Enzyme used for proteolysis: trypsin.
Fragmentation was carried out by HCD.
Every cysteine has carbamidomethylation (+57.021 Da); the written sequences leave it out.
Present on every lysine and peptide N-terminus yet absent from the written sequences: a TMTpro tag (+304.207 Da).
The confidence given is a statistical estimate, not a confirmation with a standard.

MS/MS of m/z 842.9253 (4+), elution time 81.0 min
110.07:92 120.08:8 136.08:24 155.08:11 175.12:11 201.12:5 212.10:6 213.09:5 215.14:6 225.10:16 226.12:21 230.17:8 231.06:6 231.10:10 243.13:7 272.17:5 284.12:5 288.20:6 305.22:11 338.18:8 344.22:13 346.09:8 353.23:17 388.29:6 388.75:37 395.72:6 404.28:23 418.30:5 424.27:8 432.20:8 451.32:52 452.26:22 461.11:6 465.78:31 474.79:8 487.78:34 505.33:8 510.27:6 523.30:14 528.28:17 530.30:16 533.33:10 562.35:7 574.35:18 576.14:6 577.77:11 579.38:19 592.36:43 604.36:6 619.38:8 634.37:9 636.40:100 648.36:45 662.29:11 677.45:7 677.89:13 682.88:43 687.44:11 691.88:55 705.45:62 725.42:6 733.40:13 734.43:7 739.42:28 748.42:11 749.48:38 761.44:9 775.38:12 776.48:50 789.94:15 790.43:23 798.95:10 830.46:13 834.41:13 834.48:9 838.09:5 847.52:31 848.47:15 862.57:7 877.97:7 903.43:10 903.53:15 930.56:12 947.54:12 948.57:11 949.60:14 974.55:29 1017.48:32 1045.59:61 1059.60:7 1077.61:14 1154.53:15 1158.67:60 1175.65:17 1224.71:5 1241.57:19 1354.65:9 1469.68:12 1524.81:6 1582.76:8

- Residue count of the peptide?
  Peptide length = 26 residues.

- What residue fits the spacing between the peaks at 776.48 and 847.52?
  The spacing of 71.04 matches alanine (A), whose residue mass is 71.04.

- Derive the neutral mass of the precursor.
  3367.672 Da, calculated as (m/z − 1.00728) × 4.

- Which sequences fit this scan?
  VTSIAATELEDDDDDYSSSTSLLGQK [near certain]

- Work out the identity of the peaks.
  136.08 -> imm Y, 305.22 -> tag ion, 346.09 -> internal-DDD, 404.28 -> b1, 451.32 -> y1, 461.11 -> internal-DDDD, 505.33 -> b2, 562.35 -> y2-NH3, 574.35 -> b3-H2O, 579.38 -> y2, 592.36 -> b3, 619.38 -> y3-NH3, 636.40 -> y3, 677.45 -> a4, 687.44 -> b4-H2O, 705.45 -> b4, 749.48 -> y4, 776.48 -> b5, 847.52 -> b6, 862.57 -> y5, 930.56 -> b7-H2O, 948.57 -> b7, 949.60 -> y6, 1059.60 -> b8-H2O, 1077.61 -> b8, 1224.71 -> y9

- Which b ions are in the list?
  b1, b2, b3, b4, b5, b6, b7 and b8.

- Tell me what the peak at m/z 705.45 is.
  m/z 705.45 = b4; the first 4 residues (VTSI), charge 1+.

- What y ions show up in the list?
  y1, y2, y3, y4, y5, y6 and y9.